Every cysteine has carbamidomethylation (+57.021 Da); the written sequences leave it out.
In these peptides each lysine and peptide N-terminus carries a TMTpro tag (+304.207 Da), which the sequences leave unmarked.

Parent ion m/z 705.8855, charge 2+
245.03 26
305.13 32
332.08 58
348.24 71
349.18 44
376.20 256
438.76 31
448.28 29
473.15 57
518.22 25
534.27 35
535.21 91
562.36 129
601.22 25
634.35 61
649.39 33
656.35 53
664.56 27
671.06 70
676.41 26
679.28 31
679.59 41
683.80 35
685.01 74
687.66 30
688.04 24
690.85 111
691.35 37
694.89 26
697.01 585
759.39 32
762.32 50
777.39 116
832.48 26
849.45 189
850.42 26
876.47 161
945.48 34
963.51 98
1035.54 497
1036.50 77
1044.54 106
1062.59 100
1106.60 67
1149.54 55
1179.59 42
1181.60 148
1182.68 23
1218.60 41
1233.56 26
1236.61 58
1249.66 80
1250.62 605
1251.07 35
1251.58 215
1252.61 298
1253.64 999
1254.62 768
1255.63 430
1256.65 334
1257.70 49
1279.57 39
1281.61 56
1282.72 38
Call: AWSQVSVSSR
Estimated confidence: 0.99
Modifications: only the fixed ones | Chemical formula: C55[13C]7H100N16[15N]2O19 | Mass error: -1.6 ppm | Backbone bonds with an ion: 9 of 9 | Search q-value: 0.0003 | Measured neutral mass: 1409.756 Da | Order not fixed by the main ion series: none
Ion assignments:
  349.18 y3+
  448.28 y4+
  535.21 y5+
  634.35 y6+
  762.32 y7+
  849.45 y8+
  1035.54 y9+
  376.20 b1+
  562.36 b2+
  649.39 b3+
  777.39 b4+
  876.47 b5+
  963.51 b6+
  1062.59 b7+
  1149.54 b8+
  1236.61 b9+
  245.03 y2-NH3+
  332.08 y3-NH3+
  832.48 y8-NH3+
  759.39 b4-H2O+
  945.48 b6-H2O+
  1044.54 b7-H2O+
  1218.60 b9-H2O+
  348.24 a1+
  534.27 a2+
  697.01 prec-H2O++
  850.42 y8+ M+1
  1036.50 y9+ M+1

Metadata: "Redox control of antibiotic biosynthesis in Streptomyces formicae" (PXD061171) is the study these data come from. Derived from Streptomyces formicae. The digesting enzyme was trypsin. MS instrument: Orbitrap Eclipse | fragmentation: CID. The fragment scans are low resolution (about ±0.5 m/z).